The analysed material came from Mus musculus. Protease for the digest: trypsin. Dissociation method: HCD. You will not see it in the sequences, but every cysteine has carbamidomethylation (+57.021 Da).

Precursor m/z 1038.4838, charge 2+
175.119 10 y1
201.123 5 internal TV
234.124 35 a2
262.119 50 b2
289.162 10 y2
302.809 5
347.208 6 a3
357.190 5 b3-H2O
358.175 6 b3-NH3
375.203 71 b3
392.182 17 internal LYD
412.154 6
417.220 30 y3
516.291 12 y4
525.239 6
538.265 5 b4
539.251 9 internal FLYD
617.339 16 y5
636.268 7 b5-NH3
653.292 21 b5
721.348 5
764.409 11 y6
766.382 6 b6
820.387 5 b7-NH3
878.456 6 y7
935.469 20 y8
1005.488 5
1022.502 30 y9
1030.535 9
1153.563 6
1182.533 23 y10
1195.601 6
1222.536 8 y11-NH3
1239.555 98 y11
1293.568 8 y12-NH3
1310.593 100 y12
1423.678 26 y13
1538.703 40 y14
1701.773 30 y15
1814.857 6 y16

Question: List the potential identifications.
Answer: NFLYDIAGCSGNFTVQNR
Reliability: 0.99

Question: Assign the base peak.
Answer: That's y12 at m/z 1310.593, in other words the last 12 residues (AGCSGNFTVQNR), charge 1+.

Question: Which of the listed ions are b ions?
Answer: b2, b3, b4, b5 and b6.

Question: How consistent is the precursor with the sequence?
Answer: We calculate m/z 1038.4838, so the error is 0.0 ppm.